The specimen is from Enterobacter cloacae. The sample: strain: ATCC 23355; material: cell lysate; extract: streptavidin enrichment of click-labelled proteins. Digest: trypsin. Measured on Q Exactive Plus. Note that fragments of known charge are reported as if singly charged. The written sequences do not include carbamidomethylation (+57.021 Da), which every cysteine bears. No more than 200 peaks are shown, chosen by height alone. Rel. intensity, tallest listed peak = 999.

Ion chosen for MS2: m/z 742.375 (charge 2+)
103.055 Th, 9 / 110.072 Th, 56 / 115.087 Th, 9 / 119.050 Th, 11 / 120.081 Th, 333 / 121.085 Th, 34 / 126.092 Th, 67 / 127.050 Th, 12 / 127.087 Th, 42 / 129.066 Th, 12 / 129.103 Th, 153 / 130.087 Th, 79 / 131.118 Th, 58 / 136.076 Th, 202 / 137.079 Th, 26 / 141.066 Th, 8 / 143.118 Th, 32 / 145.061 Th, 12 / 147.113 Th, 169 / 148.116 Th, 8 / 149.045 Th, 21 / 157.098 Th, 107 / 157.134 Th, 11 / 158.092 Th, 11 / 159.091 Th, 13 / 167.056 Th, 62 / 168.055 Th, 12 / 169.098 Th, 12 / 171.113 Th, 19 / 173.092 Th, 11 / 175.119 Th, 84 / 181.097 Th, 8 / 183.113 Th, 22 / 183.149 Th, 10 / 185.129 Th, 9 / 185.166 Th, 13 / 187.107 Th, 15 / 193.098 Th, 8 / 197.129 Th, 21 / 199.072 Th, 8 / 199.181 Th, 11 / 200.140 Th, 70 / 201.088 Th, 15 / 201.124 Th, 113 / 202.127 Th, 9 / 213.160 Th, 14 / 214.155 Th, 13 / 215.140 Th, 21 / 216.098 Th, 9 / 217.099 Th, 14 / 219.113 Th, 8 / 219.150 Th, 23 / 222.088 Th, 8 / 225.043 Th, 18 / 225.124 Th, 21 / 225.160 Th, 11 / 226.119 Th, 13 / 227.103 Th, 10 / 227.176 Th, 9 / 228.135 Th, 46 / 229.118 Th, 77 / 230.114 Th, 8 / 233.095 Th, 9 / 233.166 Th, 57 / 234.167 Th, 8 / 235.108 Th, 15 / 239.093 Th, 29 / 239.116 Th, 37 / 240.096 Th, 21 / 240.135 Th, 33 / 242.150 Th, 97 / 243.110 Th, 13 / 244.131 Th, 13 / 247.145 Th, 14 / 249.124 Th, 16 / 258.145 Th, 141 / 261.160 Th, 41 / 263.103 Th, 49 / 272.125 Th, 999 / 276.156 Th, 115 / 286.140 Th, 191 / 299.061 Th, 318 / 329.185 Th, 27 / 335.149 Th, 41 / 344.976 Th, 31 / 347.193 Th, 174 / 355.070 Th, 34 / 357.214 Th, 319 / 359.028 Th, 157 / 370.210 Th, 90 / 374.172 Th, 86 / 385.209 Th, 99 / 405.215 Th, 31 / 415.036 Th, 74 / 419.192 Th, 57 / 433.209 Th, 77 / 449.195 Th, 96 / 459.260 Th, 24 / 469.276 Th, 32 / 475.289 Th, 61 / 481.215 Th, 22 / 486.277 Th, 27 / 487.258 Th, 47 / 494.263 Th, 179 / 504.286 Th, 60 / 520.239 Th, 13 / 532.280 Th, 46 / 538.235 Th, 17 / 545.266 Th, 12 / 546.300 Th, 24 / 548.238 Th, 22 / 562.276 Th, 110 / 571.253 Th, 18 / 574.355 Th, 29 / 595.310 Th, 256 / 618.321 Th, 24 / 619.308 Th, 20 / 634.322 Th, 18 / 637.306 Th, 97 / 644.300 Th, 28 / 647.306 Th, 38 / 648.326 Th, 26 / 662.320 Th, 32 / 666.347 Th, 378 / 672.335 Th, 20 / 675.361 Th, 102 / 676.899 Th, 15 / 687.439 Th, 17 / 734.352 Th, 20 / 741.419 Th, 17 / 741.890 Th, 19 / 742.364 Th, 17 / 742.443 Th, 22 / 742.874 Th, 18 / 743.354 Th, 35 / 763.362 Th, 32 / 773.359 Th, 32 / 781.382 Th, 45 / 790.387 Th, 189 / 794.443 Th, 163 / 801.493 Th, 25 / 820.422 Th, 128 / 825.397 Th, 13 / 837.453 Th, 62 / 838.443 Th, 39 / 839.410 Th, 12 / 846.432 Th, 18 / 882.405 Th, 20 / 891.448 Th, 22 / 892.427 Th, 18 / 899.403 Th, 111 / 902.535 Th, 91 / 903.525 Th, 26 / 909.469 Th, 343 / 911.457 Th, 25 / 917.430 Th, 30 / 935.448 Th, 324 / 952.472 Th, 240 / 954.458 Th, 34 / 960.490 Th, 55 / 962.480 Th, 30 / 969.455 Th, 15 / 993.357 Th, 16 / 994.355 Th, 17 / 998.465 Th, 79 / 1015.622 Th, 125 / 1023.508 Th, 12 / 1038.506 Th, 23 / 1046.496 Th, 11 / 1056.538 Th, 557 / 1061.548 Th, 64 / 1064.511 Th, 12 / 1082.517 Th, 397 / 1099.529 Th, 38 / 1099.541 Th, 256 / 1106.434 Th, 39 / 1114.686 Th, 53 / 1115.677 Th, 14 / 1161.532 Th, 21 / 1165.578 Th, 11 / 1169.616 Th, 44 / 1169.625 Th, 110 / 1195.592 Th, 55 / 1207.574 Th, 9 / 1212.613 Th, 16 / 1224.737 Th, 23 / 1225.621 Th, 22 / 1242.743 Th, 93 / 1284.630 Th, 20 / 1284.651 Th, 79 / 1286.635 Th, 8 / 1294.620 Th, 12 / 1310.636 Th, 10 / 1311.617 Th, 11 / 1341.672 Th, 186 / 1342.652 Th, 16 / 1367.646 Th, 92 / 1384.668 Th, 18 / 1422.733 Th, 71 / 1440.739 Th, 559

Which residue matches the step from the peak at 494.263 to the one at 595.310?
A gap of 101.047 fits threonine (T), residue mass 101.048.

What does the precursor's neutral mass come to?
Evaluating 2 × (m/z − 1.00728) gives 1482.735 Da.

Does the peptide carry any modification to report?
Yes, it carries carbamylation on K7.

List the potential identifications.
VGDLFDK[+43.0058]ATFAEK
Conf.: very likely, 90%

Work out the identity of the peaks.
272.125 → b3
1082.517 → y9-NH3
666.347 → y6
120.081 → imm F
935.448 → y8-NH3
357.214 → a4
595.310 → y5
1099.541 → y9
952.472 → y8
286.140 → int(GDL)
494.263 → y4
347.193 → y3
147.113 → y1
129.103 → a2
258.145 → y2-H2O
820.422 → y7-NH3
276.156 → y2
201.124 → int(DL-CO)
157.098 → b2
385.209 → b4
1367.646 → y12-NH3
130.087 → y1-NH3
229.118 → int(DL)
433.209 → int(GDLF)
837.453 → y7
504.286 → a5
233.166 → int(LF-CO)
1195.592 → y10-NH3
263.103 → int(FD)
532.280 → b5
261.160 → int(LF)
647.306 → b6
121.085 → imm F+i
329.185 → y3-H2O
619.308 → a6
1384.668 → y12
249.124 → int(TF)
235.108 → int(FD-CO)
201.088 → int(AE)
244.131 → a3
173.092 → int(AT)
1310.636 → y11-NH3
202.127 → int(DL-CO)+i
148.116 → y1+i
234.167 → int(LF-CO)+i
219.113 → int(FA)

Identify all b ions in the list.
b2, b3, b4, b5 and b6.